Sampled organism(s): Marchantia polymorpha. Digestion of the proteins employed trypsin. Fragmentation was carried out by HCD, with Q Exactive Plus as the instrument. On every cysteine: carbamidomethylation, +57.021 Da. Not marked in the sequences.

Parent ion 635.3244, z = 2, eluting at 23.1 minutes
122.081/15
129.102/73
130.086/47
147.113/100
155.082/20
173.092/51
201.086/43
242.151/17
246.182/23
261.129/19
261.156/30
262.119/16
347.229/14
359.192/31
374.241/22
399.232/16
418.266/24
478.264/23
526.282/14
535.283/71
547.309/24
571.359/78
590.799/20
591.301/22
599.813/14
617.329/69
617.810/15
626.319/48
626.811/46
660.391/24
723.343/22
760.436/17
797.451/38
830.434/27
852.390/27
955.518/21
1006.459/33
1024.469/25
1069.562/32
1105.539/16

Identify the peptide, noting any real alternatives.
AENGTHLEATVK
Confidence in the match: almost certain

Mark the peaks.
y1 = 147.113, y2 = 246.182, y3 = 347.229, y4 = 418.266, y5 = 547.309, y6 = 660.391, y7 = 797.451, y7++ = 399.232, y9 = 955.518, y9++ = 478.264, y10 = 1069.562, y10++ = 535.283, y11++ = 599.813, b2 = 201.086, b7 = 723.343, b8 = 852.390, b10 = 1024.469, y1-H2O = 129.102, y1-NH3 = 130.086, y10-H2O++ = 526.282, y11-H2O++ = 590.799, b10-H2O = 1006.459, b11-H2O = 1105.539, a2 = 173.092, p-H2O++ = 626.319, p-NH3++ = 626.811, y11-H2O++ isotope = 591.301